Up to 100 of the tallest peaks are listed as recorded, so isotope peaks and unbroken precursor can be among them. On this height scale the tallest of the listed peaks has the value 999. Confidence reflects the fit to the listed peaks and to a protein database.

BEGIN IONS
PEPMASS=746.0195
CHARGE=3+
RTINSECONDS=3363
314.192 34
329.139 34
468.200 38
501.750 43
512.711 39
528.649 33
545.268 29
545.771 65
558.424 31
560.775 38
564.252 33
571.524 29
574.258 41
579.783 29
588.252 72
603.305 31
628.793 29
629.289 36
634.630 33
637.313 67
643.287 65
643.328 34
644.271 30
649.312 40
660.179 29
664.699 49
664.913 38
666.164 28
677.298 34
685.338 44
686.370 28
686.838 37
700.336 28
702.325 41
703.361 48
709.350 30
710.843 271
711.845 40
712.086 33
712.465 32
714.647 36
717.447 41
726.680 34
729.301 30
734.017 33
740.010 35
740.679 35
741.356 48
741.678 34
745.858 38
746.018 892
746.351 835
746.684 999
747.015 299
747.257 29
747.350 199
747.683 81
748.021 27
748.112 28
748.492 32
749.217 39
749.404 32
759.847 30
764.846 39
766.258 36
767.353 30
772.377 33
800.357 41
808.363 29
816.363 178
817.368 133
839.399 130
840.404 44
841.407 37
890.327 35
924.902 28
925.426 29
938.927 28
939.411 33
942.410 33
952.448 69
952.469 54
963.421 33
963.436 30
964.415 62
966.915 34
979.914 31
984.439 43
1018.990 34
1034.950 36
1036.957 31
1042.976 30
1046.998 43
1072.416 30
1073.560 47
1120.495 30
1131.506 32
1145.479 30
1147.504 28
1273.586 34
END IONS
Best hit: RGQMDLDFPSHLMSMETLK
How sure: strong
Molecular formula: C95H154N26O30S3 | Monoisotopic mass: 2235.0486 Da | Matched intensity: 63% | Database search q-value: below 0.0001
Explained peaks: 746.684 is precursor+++ iso2, 746.018 is precursor+++, 746.351 is precursor+++ iso1, 747.015 is precursor+++ iso3, 710.843 is y12++, 816.363 is b7, 817.368 is b7 iso1, 839.399 is y7, 588.252 is b5, 637.313 is y11++, 952.469 is y8, 840.404 is y7 iso1, 574.258 is b10++, 702.325 is y12-NH3++, 764.846 is b13++, 841.407 is y7 iso2, 629.289 is y11-NH3++ iso1, 740.010 is precursor-H2O+++, 314.192 is a3, 939.411 is y16-NH3++, 1036.957 is b18-NH3++, 979.914 is b17-H2O++, 603.305 is y5-H2O, 963.436 is b8, 759.847 is y13-NH3++, 808.363 is b14++, 545.268 is y9++, 579.783 is y10-H2O++, 628.793 is y11-NH3++, 1147.504 is b10, 938.927 is y16-H2O++

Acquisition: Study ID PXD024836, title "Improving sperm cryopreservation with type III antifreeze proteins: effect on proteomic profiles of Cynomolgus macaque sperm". The study asks how antifreeze protein III (AFP III) protects cynomolgus macaque sperm during cryopreservation. Sperm proteomes of three groups were compared: fresh sperm, sperm frozen-thawed without AFP III, and sperm frozen-thawed with 0.1 µg/ml AFP III. The enzyme used for digestion was trypsin. What were the spectra measured on? timsTOF Pro.